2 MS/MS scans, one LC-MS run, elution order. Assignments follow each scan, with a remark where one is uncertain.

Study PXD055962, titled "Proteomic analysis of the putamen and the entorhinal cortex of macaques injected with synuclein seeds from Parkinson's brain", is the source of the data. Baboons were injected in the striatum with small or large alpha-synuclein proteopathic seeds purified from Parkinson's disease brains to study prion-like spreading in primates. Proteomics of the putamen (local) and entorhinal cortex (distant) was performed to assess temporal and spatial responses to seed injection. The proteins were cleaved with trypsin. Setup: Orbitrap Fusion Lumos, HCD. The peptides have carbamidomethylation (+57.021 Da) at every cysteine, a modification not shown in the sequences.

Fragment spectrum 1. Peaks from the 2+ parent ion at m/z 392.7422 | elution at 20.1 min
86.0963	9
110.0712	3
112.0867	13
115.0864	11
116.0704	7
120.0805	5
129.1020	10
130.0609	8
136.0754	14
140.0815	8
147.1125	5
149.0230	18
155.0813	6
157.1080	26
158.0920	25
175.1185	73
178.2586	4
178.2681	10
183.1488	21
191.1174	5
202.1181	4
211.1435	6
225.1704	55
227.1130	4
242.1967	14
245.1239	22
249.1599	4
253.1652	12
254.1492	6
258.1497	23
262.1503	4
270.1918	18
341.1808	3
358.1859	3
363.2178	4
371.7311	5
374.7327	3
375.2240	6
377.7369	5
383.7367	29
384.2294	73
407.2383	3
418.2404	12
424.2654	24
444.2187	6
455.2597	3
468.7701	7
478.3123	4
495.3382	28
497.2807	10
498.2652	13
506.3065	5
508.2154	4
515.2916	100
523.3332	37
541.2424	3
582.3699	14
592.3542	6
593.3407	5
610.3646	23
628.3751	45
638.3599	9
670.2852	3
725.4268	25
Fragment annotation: y1 +R at 175.1185, y2 +S at 262.1503, y4 +GV at 418.2404, y5 +P at 515.2916, y5^2 at 258.1497, y6 +L at 628.3751, b2 +RL at 270.1918, b4 +PG at 424.2654, b5 +V at 523.3332, b6 +S at 610.3646, y1-H2O at 157.1080, y1-NH3 at 158.0920, y2-NH3 at 245.1239, y5-H2O at 497.2807, y5-NH3 at 498.2652, b2-NH3 at 253.1652, b4-NH3 at 407.2383, b5-NH3 at 506.3065, b6-H2O at 592.3542, b6-NH3 at 593.3407, a2 at 242.1967, a5 at 495.3382, a6 at 582.3699, precursor-H2O^2 at 383.7367, precursor-NH3^2 at 384.2294, int. PG at 155.0813, int. LP-CO at 183.1488, int. LP at 211.1435, int. PGV at 254.1492, int. PGVS at 341.1808, L/I immonium at 86.0963, R-NH3 immonium at 112.0867
Proposed peptides: {"RLPGVSR": "99%"}
Calculated mass: 783.4715 Da
Precursor error: -2.1 ppm
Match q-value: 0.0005
Peptide ends: one end was not made by the enzyme

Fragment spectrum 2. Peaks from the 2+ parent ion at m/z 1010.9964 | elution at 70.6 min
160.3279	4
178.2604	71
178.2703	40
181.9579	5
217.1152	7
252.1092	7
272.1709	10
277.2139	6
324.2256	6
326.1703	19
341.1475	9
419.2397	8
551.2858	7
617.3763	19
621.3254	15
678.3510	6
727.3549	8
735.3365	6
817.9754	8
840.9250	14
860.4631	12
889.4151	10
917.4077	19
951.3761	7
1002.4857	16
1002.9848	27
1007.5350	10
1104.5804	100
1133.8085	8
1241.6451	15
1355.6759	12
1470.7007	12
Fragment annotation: y2 +PR at 272.1709, y3 +F at 419.2397, y5 +VV at 617.3763, y8 +AGD at 860.4631, y9 +F at 1007.5350, y10 +P at 1104.5804, y11 +H at 1241.6451, y11^2 at 621.3254, y12 +N at 1355.6759, y12^2 at 678.3510, y13 +D at 1470.7007, y15^2 +PI at 840.9250, b4 at 341.1475, b6 +PI at 551.2858, b9 +DNH at 917.4077, y13-NH3^2 at 727.3549, a9 at 889.4151, precursor-NH3^2 at 1002.4857, int. NH at 252.1092, int. PID at 326.1703, precursor-NH3^2 M+1 at 1002.9848
Proposed peptides: {"VN(-17.03)GSPIDNHPFAGDVVFPR": "70%"}